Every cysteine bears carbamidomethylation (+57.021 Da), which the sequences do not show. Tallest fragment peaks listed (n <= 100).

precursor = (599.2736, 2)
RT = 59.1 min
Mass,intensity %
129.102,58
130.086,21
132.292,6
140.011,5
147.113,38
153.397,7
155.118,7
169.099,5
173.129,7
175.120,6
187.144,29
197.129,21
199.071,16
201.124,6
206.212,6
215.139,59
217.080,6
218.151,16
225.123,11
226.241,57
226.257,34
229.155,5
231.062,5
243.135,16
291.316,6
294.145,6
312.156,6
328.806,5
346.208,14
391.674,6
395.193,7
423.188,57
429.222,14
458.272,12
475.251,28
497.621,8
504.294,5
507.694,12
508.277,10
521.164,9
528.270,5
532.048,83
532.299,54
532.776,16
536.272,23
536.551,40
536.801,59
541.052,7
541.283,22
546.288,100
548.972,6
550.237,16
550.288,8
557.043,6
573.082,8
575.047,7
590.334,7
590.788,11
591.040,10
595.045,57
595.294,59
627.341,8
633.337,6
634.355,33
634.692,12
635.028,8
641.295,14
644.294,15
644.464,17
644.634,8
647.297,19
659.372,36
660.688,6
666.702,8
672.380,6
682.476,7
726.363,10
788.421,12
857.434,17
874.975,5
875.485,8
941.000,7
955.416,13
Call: ELS[Phospho]EIAEQAK
Posterior probability: 99%
Competing matches: none
Formula: C47H81N12O22P
Monoisotopic mass: 1196.5326 Da
Mass error: +0.0 ppm
Bonds covered: 8 of 9
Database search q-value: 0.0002
Precursor neutral mass: 1196.533 Da
Stretches of unproven order: E1-L2
Peak labels:
ion	m/z
y5	546.29
a2	215.14
y1-H2O	129.10
y1	147.11
y6	659.37
y4	475.25
y1-NH3	130.09
y8-H3PO4	857.43
b2	243.14
y2	218.15
y3	346.21
y8-H3PO4^2	429.22
y8	955.42
y7	788.42
b2-H2O	225.12
b4-H2O	521.16
p-H3PO4^2	550.29
y2-NH3	201.12
b3-H3PO4	312.16

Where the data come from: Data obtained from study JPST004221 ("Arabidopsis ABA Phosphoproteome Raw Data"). The biological material was derived from Arabidopsis thaliana. Protease: trypsin. Spectra were acquired by HCD fragmentation; the instrument was Q Exactive.